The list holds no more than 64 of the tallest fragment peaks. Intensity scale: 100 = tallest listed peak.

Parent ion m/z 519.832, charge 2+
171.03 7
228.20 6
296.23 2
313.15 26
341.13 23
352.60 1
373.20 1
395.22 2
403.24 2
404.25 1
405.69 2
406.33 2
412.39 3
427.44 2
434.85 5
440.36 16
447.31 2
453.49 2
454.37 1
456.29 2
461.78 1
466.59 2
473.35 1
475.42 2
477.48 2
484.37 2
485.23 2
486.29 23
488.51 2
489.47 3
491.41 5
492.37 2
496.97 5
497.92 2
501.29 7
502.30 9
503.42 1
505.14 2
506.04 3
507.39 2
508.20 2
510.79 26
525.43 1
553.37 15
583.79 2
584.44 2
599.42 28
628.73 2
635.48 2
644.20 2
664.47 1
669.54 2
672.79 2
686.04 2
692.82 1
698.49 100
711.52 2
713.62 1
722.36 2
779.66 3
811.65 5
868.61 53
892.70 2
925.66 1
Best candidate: AVGLVLPEIK - 0.50 or AVGLVLPELK - 0.50
Identified fragments (best match):
b2	171.03
b3	228.20
a4	313.15
b4	341.13
a5	412.39
y8++	434.85
b5	440.36
y4	486.29
precursor-H2O++	510.79
b6	553.37
y5	599.42
y6	698.49
b8	779.66
y7	811.65
y8	868.61
b9	892.70

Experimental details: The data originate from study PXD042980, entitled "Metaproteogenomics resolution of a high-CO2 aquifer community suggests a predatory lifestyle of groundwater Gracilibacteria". Recorded for this sample: organism: groundwater microbial community; material: filtered groundwater biomass; setting: high-CO2 cold-water geyser groundwater; extract: SDS protein extract, in-gel tryptic digest. Cleavage enzyme: trypsin. Tandem mass spectra were obtained on LTQ Orbitrap Elite by means of CID fragmentation. Fragment masses are of low resolution, good to about 0.5 m/z.